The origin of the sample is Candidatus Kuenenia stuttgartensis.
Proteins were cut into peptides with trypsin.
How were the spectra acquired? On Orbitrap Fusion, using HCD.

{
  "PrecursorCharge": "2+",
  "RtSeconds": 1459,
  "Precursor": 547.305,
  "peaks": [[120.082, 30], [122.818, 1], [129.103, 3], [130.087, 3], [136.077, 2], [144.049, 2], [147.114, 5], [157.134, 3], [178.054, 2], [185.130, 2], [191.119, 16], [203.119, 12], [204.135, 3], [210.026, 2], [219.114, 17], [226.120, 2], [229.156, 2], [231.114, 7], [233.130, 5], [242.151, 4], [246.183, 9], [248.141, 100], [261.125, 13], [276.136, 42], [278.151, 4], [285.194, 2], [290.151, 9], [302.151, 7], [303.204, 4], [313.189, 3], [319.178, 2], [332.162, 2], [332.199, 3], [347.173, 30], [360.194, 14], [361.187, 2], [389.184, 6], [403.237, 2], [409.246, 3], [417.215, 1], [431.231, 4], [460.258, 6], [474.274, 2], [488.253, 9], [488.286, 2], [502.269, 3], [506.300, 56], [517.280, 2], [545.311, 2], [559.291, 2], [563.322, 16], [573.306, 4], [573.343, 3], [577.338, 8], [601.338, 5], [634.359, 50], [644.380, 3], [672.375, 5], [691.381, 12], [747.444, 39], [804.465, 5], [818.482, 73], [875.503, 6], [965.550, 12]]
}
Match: [Carbamidomethyl]-AFALGAPYVK 85%
Mods: carbamidomethylation on the N-terminus
Molecular formula: C53H80N12O13
Theoretical neutral mass: 1092.5968 Da
Matched intensity: 81%
Cleavages seen: 9 of 9
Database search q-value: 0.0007
Protein: Glutamate synthase (NADPH) large chain (KsCSTR_24380, Q1Q3W5)
Residues: 389-398
Neutral mass: 1092.595 Da
Residues whose order the peaks leave open: none
Peak labels: 147.114 is y1; 246.183 is y2; 409.246 is y3; 506.300 is y4; 577.338 is y5; 634.359 is y6; 747.444 is y7; 818.482 is y8; 965.550 is y9; 276.136 is b2; 347.173 is b3; 460.258 is b4; 517.280 is b5; 129.103 is y1-H2O; 130.087 is y1-NH3; 229.156 is y2-NH3; 488.286 is y4-H2O; 248.141 is a2; 319.178 is a3; 157.134 is int AL-CO; 185.130 is int AL; 191.119 is int FA-CO; 219.114 is int FA; 226.120 is int GAP; 233.130 is int PY-CO; 242.151 is int ALG; 261.125 is int PY; 313.189 is int ALGA; 332.162 is int APY; 332.199 is int FAL; 360.194 is int PYV; 389.184 is int GAPY; 431.231 is int APYV; 120.082 is imm. F; 136.077 is imm. Y